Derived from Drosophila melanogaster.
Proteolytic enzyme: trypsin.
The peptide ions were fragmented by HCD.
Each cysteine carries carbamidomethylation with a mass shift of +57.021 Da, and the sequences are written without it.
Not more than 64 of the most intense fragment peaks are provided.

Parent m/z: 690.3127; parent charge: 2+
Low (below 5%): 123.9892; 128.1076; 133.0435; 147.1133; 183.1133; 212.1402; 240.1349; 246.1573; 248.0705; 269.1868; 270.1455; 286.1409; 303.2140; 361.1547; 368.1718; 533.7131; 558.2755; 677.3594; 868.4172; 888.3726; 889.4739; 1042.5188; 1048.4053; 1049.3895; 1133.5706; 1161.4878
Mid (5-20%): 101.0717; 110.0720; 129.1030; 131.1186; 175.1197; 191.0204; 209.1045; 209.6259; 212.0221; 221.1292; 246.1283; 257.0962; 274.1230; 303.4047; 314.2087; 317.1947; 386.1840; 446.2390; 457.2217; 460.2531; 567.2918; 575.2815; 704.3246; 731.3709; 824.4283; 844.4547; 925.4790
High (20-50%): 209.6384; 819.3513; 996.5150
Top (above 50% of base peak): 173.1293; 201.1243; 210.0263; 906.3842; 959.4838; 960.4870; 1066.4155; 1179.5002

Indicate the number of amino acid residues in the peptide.
Residues: 12.

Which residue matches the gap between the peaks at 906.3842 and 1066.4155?
Observed difference: 160.0313. Matching residue: cysteine (C) with carbamidomethylation. Residue mass: 160.0306.

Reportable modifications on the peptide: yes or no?
None to report.

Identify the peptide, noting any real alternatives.
TVLCSDEEEAAR
Reliability: 99%

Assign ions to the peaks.
173.1293 [a2], 201.1243 [b2], 906.3842 [y8], 1066.4155 [y9], 1179.5002 [y10], 819.3513 [y7], 704.3246 [y6], 575.2815 [y5], 274.1230 [internal LC], 175.1197 [y1], 314.2087 [b3], 446.2390 [y4], 317.1947 [y3], 246.1283 [internal LC-CO], 246.1573 [y2], 533.7131 [y9++], 133.0435 [C(cam) immonium], 1049.3895 [y9-NH3], 1048.4053 [y9-H2O], 361.1547 [internal LCS], 888.3726 [y8-H2O], 248.0705 [internal CS], 183.1133 [b2-H2O], 1161.4878 [y10-H2O]

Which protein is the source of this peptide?
Aspartate aminotransferase (Got2-RA, H5V866), residues 294 to 305; it is shared, with other genes numbering 1.

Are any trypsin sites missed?
It has none.

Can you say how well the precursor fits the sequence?
+5.4 ppm, based on a calculated m/z of 690.3090.

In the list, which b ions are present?
b2 and b3.